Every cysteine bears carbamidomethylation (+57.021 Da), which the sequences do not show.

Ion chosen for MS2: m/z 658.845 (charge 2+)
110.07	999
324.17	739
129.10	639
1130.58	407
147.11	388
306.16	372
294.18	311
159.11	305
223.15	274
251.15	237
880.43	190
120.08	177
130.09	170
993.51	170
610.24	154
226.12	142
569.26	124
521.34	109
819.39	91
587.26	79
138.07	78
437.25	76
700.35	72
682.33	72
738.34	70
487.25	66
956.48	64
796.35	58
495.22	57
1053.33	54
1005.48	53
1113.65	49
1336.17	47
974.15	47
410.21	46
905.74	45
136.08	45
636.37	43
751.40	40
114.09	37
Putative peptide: SVHIEDDKVFK, probability 99%
PTMs: none | Chemical formula: C59H93N15O19 | Protein match: Nucleotide sugar dehydrogenase (HMPREF9195_00266, A0AA87NT00) | Precursor neutral mass: 1315.675 Da
Assignments: y1 +K = 147.11 | y2 +F = 294.18 | y4 +KV = 521.34 | y5 +D = 636.37 | y6 +D = 751.40 | y7 +E = 880.43 | y8 +I = 993.51 | y9 +H = 1130.58 | b3 +SVH = 324.17 | b4 +I = 437.25 | b7 +EDD = 796.35 | y1-H2O = 129.10 | y1-NH3 = 130.09 | b3-H2O = 306.16 | b9-H2O = 1005.48 | a2 = 159.11 | int HI-CO = 223.15 | int HI = 251.15 | int HIED = 495.22 | imm. H = 110.07 | imm. F = 120.08

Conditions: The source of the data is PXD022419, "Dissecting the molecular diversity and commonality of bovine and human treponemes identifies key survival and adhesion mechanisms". Proteins were digested with trypsin. Mass spectrometer used: Q Exactive.